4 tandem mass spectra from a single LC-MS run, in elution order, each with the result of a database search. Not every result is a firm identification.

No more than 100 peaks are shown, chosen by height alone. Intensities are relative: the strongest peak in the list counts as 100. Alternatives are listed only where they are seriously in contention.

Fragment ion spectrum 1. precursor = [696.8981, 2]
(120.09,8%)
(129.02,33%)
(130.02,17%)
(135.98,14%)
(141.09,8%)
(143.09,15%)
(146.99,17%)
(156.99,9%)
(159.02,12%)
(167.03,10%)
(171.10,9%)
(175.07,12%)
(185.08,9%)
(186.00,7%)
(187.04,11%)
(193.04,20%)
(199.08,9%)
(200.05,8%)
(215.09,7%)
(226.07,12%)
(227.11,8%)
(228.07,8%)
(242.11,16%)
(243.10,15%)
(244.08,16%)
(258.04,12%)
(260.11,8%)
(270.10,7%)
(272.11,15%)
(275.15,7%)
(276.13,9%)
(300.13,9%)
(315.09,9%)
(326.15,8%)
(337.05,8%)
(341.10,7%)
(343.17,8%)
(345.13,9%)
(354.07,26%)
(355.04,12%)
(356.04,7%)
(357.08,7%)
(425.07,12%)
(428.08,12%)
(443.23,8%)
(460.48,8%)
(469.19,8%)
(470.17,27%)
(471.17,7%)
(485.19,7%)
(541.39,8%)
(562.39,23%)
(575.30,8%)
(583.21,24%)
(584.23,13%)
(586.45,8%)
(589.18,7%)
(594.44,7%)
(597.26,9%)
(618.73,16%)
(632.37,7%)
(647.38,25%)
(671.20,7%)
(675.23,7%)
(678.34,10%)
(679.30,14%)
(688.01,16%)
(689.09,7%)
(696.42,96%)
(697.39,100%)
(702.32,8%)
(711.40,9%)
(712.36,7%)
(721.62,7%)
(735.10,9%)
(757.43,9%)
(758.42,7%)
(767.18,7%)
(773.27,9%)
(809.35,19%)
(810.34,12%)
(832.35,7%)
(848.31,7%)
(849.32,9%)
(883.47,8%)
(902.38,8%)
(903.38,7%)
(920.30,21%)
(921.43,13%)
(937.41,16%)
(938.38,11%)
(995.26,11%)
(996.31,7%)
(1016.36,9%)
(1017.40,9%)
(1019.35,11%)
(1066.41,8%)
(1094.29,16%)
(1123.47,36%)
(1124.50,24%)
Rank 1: VGIGEQLILH[+57.0215]EK (0.70)
Annotated peaks:
a2 129.02
y1 146.99
b2 156.99
a3 242.11
b3 270.10
y2 276.13
y7(2+) 469.19
y3 470.17
y3 M+1 471.17
y9(2+) 562.39
y4 583.21
y10(2+) 618.73
y11(2+) 647.38
y5-18 678.34
b7-18 or y5-17 679.30
parent-18(2+) 688.01
y6 809.35
y7 937.41
y7 M+1 938.38
y8 1066.41
y9 1123.47
y9 M+1 1124.50

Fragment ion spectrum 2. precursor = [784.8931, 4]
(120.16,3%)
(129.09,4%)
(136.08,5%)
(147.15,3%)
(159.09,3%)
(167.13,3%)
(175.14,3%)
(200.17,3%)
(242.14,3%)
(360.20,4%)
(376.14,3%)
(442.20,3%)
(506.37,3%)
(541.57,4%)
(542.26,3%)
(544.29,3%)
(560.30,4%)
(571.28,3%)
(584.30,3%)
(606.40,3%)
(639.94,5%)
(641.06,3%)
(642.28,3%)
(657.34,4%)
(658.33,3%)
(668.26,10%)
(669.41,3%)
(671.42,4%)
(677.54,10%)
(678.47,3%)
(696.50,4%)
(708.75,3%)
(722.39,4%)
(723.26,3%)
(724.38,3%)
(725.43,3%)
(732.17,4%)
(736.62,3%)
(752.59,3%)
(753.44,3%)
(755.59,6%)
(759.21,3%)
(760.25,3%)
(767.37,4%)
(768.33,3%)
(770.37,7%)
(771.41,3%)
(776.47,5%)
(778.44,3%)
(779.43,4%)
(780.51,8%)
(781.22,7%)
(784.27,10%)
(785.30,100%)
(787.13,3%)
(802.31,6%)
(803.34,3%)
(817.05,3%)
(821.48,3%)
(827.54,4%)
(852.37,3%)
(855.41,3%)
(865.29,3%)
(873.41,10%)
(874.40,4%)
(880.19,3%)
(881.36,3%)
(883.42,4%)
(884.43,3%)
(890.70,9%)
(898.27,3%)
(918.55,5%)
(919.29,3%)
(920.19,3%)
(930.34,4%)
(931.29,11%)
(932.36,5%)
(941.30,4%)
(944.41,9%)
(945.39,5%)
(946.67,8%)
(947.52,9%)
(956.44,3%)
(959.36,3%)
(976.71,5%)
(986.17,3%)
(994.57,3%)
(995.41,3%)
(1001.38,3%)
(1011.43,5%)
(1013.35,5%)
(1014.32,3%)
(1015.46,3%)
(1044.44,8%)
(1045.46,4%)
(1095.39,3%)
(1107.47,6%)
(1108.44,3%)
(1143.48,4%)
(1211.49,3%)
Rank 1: NRLDAVDATGHQLISEDH[+57.0215]YASELIQQR (0.55) or NRLDAVDATGHQLISED[+57.0215]HYASELIQQR (0.10)
Annotated peaks (best match):
imm. Y 136.08
y1 175.14
y4 544.29
b12(2+) 639.94
y5 657.34
b18(3+) 677.54
b13(2+) 696.50
parent-18(4+) 780.51
y13(2+) 817.05
y7 873.41
y7 M+1 874.40
y23(3+) 880.19
b17(2+) 918.55
y15(2+) 930.34
y8 944.41
y8 M+1 945.39
b9 956.44
b10 1013.35
b10 M+1 1014.32
y9 1107.47
y9 M+1 1108.44

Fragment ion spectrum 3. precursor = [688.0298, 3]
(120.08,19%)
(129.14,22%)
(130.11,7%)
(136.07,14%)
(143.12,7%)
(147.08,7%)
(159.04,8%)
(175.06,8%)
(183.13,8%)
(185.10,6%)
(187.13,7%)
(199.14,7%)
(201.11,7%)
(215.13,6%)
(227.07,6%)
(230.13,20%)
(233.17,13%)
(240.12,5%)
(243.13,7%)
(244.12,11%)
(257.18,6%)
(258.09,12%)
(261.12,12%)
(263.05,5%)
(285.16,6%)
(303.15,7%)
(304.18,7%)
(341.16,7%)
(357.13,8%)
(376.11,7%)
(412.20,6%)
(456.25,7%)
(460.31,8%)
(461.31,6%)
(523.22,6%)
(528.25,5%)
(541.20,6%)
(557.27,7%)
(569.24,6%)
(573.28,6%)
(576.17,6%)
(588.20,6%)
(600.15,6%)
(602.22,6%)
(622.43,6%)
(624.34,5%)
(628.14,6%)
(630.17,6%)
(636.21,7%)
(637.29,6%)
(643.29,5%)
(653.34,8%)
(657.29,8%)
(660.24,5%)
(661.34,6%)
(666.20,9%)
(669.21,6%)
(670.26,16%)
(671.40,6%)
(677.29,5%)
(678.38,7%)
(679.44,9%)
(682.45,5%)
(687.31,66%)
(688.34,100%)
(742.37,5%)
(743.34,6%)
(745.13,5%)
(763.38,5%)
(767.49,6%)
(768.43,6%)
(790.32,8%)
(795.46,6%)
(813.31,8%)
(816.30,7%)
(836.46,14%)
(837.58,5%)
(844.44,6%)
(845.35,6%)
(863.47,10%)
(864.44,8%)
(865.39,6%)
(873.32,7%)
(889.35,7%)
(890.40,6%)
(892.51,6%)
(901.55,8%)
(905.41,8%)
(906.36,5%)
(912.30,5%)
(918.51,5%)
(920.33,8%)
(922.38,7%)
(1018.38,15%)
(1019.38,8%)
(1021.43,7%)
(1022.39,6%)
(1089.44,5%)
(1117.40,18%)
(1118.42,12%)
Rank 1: IFIDM[+15.9949]IYETGPIQIAH[+57.0215]K (0.90)
Annotated peaks:
imm. F 120.08
imm. Y 136.07
y1 147.08
a2 233.17
b2 261.12
y2 341.16
y3 412.20
y10(2+) 576.17
b10(2+) 600.15
b5 636.21
y5 653.34
y11(2+) 657.29
y7 863.47
y15(2+) 901.55
b7 912.30
y8 920.33
y9 1021.43
y9 M+1 1022.39

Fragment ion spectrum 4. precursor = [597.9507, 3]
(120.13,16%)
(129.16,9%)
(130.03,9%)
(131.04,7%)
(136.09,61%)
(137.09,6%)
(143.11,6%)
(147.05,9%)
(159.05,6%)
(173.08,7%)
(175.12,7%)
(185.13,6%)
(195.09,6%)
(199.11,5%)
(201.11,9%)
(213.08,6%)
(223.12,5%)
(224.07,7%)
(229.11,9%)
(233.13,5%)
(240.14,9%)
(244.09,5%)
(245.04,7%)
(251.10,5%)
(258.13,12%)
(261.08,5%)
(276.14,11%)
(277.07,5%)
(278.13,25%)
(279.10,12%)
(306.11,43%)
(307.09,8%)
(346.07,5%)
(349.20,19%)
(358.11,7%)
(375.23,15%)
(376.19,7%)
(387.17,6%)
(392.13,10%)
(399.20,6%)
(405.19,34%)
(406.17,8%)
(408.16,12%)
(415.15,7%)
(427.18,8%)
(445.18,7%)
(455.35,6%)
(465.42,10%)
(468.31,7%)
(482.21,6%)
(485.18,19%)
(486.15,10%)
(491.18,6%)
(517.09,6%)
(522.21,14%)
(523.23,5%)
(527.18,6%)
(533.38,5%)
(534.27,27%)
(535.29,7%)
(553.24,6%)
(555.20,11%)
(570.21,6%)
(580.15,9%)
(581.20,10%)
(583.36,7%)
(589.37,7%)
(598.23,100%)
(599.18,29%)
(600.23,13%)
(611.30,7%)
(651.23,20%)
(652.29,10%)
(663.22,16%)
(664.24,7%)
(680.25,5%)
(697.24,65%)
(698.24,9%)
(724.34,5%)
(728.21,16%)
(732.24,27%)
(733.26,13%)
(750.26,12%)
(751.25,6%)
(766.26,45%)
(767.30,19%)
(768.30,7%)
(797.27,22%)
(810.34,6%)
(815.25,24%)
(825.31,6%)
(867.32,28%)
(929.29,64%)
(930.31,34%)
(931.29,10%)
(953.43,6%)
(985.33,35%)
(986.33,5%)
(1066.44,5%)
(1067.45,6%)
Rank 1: [+57.0215]-TFVEESIYDEFVEK (0.90)
Annotated peaks:
imm. F 120.13
imm. Y 136.09
y1 147.05
b1 159.05
y2 276.14
a2 278.13
b2 306.11
y3-17 358.11
y3 375.23
b3-18 387.17
b3 405.19
b3 M+1 406.17
y7(2+) 465.42
y4 522.21
y4 M+1 523.23
b4 534.27
b4 M+1 535.29
y5 651.23
y5 M+1 652.29
b5 663.22
b5 M+1 664.24
b6-18 732.24
b6-18 M+1 733.26
b6 750.26
b6 M+1 751.25
y6 766.26
y6 M+1 767.30
y7 929.29
y7 M+1 930.31

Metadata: Biological source: Exaiptasia diaphana. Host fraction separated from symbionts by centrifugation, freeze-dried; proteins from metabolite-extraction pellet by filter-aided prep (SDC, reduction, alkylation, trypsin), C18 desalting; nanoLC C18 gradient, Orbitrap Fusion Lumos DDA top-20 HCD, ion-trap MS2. The sample: material: host tissue fraction (symbionts removed). The peptides come from proteins digested with trypsin. MS2 spectra: HCD, acquired on Orbitrap Fusion Lumos. Low-resolution MS/MS; allow 0.5 m/z on fragment masses.